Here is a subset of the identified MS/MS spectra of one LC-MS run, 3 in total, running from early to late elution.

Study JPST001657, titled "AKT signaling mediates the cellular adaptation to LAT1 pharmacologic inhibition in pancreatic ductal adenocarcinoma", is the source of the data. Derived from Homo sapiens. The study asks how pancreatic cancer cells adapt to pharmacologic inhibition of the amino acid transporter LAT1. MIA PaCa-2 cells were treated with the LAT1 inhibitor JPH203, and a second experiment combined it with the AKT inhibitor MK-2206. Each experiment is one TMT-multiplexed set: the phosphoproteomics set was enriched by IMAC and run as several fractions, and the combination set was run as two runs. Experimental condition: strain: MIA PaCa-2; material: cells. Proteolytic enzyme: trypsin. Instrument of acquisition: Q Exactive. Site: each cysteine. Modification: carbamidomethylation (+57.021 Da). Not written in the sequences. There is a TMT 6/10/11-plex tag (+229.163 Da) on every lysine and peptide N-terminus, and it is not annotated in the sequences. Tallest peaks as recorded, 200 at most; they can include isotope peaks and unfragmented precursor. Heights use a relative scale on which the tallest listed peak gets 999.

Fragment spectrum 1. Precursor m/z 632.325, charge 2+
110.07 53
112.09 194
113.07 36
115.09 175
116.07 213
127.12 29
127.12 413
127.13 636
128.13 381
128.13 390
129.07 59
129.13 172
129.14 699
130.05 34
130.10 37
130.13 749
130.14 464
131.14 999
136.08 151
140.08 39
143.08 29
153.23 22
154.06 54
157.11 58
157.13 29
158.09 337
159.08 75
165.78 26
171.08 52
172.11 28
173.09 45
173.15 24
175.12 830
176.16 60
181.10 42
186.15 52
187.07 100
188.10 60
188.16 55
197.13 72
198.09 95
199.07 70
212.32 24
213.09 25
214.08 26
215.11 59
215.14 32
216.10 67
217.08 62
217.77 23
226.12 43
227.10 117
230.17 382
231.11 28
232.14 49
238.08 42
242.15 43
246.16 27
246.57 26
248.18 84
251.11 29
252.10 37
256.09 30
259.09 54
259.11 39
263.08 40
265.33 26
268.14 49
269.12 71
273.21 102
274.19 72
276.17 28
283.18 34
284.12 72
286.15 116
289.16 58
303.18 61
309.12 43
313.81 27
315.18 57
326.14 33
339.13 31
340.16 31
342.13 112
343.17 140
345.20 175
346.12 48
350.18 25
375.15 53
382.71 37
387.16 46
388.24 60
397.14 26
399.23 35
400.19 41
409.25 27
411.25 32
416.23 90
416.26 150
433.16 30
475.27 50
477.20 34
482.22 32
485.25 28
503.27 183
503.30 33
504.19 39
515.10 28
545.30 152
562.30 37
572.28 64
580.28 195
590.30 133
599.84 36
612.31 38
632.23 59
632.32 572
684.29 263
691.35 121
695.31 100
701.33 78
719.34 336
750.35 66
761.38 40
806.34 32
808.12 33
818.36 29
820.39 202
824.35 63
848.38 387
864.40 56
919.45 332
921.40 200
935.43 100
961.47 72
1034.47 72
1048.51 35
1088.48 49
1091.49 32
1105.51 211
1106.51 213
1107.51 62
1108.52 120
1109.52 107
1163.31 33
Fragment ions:
112.09: imm(R-NH3)
127.12: tag reporter
127.12: tag reporter
127.13: tag reporter
128.13: tag reporter
128.13: tag reporter
129.13: tag reporter
129.14: tag reporter
130.13: tag reporter
130.14: tag reporter
131.14: tag reporter
157.11: y1-H2O
158.09: y1-NH3
175.12: y1
230.17: intact tag
286.15: y2-NH3
303.18: y2
345.20: b1
346.12: internal-SEE
375.15: internal-ASSE
388.24: a2
399.23: y3-NH3
416.23: b2
416.26: y3
433.16: internal-SSEE
475.27: a3
485.25: b3-H2O
503.27: b3
545.30: y4
562.30: a4
572.28: b4-H2O
590.30: b4
632.32: precursor++
691.35: a5
701.33: b5-H2O
719.34: b5
761.38: y6
820.39: a6
848.38: b6
919.45: y8
961.47: b7
Possible peptides:
1. N[Deamidated]ASSEEIQR	very strong

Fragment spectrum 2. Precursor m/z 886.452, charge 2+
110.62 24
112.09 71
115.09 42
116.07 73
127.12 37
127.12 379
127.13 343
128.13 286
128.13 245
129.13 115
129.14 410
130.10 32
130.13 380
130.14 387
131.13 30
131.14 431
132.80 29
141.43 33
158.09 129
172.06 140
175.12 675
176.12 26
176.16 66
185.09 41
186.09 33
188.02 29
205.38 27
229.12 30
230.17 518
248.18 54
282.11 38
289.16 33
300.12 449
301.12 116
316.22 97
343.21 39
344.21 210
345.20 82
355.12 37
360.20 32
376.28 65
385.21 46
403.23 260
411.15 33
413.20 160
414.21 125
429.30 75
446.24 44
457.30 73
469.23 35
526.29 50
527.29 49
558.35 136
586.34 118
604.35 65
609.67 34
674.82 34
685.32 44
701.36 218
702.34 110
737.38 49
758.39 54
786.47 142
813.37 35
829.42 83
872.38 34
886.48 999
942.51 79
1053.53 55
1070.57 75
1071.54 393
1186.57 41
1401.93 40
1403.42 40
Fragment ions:
112.09: imm(R-NH3)
127.12: tag reporter
127.12: tag reporter
127.13: tag reporter
128.13: tag reporter
128.13: tag reporter
129.13: tag reporter
129.14: tag reporter
130.13: tag reporter
130.14: tag reporter
131.13: tag reporter
131.14: tag reporter
158.09: y1-NH3
175.12: y1
176.12: y1 M+1
185.09: internal-PS
229.12: internal-DL
230.17: intact tag
282.11: internal-PSD-H2O
300.12: internal-PSD
301.12: internal-PSD M+1
316.22: a1
344.21: b1
403.23: y3
413.20: internal-PSDL
429.30: a2
457.30: b2
558.35: a3
586.34: b3
685.32: y6-NH3
701.36: b4
702.34: y6
758.39: b5
813.37: y7-NH3
829.42: b6
942.51: b7
1053.53: b8-NH3
1070.57: b8
1071.54: y10
1186.57: y11
Possible peptides:
1. NLEN[Deamidated]GALQPSDLDR	very strong

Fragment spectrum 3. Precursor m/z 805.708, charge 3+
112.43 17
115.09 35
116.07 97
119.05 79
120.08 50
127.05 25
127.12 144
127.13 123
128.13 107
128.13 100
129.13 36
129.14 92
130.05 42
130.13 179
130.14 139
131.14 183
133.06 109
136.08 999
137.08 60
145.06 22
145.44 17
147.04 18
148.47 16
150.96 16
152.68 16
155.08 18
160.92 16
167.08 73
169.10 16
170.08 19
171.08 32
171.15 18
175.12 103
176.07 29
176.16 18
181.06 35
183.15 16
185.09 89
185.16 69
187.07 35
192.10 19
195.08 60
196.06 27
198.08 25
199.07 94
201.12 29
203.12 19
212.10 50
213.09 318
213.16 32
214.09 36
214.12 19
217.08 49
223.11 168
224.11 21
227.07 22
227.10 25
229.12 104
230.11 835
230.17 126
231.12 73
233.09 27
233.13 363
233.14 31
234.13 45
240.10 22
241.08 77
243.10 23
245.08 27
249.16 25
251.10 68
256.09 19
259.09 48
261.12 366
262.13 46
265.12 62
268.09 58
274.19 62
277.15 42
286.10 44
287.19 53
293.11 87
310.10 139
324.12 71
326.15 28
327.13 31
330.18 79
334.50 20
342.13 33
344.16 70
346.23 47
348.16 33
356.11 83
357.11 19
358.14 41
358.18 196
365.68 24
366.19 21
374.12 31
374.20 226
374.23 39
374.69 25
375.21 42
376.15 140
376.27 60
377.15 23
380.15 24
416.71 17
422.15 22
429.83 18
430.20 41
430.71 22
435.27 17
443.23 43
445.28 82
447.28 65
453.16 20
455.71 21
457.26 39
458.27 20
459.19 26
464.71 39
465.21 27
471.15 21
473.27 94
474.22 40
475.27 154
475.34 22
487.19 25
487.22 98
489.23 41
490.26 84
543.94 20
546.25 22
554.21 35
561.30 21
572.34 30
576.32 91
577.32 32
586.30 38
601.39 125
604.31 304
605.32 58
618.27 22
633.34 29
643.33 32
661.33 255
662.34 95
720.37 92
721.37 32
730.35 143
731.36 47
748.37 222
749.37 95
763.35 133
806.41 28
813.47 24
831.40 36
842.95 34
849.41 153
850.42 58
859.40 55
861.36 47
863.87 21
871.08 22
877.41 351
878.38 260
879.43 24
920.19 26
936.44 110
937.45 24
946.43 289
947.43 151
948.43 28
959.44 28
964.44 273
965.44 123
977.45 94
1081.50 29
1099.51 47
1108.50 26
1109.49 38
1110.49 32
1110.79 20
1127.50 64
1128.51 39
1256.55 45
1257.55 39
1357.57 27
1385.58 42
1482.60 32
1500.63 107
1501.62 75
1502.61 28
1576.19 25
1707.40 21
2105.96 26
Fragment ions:
127.05: internal-GS-H2O
127.12: tag reporter
127.13: tag reporter
128.13: tag reporter
128.13: tag reporter
129.13: tag reporter
129.14: tag reporter
130.13: tag reporter
130.14: tag reporter
131.14: tag reporter
133.06: y1
136.08: imm(Y)
137.08: imm(Y) M+1
145.06: internal-GS
185.16: internal-LV-CO
187.07: internal-EG
199.07: internal-SE-H2O
212.10: y2-H2O
213.09: y2-NH3
213.16: internal-LV
214.09: y2-NH3 M+1
214.12: internal-VN
217.08: internal-SE
223.11: internal-SY-CO
224.11: internal-SY-CO M+1
227.07: internal-ED-H2O
230.11: y2
230.17: intact tag
231.12: y2 M+1
233.09: internal-SY-H2O
233.13: internal-PY-CO
234.13: internal-PY-CO M+1
241.08: internal-EE-H2O
245.08: internal-ED
249.16: internal-YL-CO
251.10: internal-SY
259.09: internal-EE
261.12: internal-PY
262.13: internal-PY M+1
265.12: internal-YE-CO
277.15: internal-YL
287.19: b1
293.11: internal-YE
324.12: internal-EDP-H2O
326.15: y3-H2O
327.13: y3-NH3
342.13: internal-EDP
344.16: y3
346.23: a2
356.11: internal-EED-H2O
357.11: internal-EED-H2O M+1
374.12: internal-EED
374.20: internal-PYL
374.23: b2
375.21: internal-PYL M+1
376.15: internal-DPY
377.15: internal-DPY M+1
380.15: internal-ESY
422.15: internal-YEE
443.23: y4
447.28: a3
457.26: b3-H2O
458.27: b3-H2O M+1
473.27: internal-PYLV
475.27: b3
489.23: internal-DPYL
572.34: internal-PYLVV
576.32: a4
577.32: a4 M+1
586.30: b4-H2O
604.31: b4
605.32: b4 M+1
633.34: a5
643.33: b5-H2O
661.33: b5
662.34: b5 M+1
720.37: a6
721.37: a6 M+1
730.35: b6-H2O
731.36: b6-H2O M+1
748.37: b6
749.37: b6 M+1
849.41: a7
850.42: a7 M+1
859.40: b7-H2O
877.41: b7
936.44: a8
937.45: a8 M+1
946.43: b8-H2O
947.43: b8-H2O M+1
948.43: b8-H2O M+2
964.44: b8
965.44: b8 M+1
1099.51: a9
1109.49: b9-H2O
1110.49: b9-H2O M+1
1127.50: b9
1128.51: b9 M+1
1256.55: b10
1257.55: b10 M+1
1385.58: b11
1482.60: b12-H2O
1500.63: b12
1501.62: b12 M+1
1502.61: b12 M+2
Possible peptides:
1. GSTEGSESYEEDPYLVVNPN	very strong